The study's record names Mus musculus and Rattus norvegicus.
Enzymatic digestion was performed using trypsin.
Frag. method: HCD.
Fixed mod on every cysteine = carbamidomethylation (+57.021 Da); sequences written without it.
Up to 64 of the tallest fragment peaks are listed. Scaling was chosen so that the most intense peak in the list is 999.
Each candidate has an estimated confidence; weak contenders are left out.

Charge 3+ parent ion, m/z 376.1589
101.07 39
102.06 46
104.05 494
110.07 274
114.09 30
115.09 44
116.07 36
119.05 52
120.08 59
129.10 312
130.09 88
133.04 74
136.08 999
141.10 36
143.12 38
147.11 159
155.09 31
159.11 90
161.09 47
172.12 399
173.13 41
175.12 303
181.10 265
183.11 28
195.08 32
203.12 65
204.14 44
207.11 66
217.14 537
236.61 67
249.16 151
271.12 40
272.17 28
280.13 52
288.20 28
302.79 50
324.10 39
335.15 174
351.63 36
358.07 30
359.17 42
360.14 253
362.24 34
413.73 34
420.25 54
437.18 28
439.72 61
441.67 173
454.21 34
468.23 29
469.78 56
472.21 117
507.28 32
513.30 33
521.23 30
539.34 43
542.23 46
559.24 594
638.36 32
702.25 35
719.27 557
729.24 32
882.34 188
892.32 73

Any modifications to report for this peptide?
No, none.

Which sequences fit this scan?
MIYCSHCR
Assignment confidence: 0.99

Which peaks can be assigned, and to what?
y1 175.12
y2 335.15
y3 472.21
y3(2+) 236.61
y4 559.24
y4(2+) 280.13
y5 719.27
y5(2+) 360.14
y6 882.34
y6(2+) 441.67
y4-H2O(2+) 271.12
y5-NH3 702.25
y5-NH3(2+) 351.63
a2 217.14
YC internal 324.10
imm. M 104.05
imm. H 110.07
imm. C(cam) 133.04
imm. Y 136.08

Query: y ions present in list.
y1, y2, y3, y4, y5 and y6.